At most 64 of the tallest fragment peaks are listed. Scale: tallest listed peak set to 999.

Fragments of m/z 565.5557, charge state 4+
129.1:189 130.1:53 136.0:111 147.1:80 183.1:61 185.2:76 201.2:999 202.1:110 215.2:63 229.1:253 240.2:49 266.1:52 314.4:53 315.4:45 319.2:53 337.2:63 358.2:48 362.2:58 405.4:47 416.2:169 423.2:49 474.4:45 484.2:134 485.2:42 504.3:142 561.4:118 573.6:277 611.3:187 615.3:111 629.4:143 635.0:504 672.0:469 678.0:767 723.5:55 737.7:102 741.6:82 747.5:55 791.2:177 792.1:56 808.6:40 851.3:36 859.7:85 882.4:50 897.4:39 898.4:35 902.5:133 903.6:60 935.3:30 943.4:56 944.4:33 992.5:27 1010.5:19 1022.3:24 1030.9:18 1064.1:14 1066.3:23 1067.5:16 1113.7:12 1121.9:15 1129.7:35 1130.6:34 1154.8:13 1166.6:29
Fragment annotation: 147.1: y1 | 319.2: y3 | 416.2: y4 | 723.5: y7 | 362.2: y7 2+ | 897.4: y9 | 1010.5: y10 | 747.5: y14 2+ | 791.2: y15 2+ | 859.7: y16 2+ | 573.6: y16 3+ | 611.3: y17 3+ | 678.0: y19 3+ | 229.1: b2 | 358.2: b3 | 992.5: b9 | 484.2: b13 3+ | 129.1: y1-H2O | 672.0: y19-H2O 3+ | 201.2: a2
Possible peptides:
- DLEALHSLLKEISSHGLPGDK (near certain, 99%)
Monoisotopic mass: 2258.1907 Da; Error: +1.3 ppm; Explained intensity: 59%; Source protein: Dystonin (Dst, Q91ZU6); Position in protein: 4250-4270; Observed mass: 2258.194 Da

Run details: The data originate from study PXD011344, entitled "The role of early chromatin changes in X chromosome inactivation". The sample analysed here came from Mus musculus. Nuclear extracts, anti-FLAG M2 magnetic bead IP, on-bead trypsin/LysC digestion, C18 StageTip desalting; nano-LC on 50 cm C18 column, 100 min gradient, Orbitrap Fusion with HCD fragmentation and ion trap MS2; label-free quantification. Digestion was done with trypsin. Acquisition: HCD on Orbitrap Fusion. The fragment scans are low resolution (about ±0.5 m/z).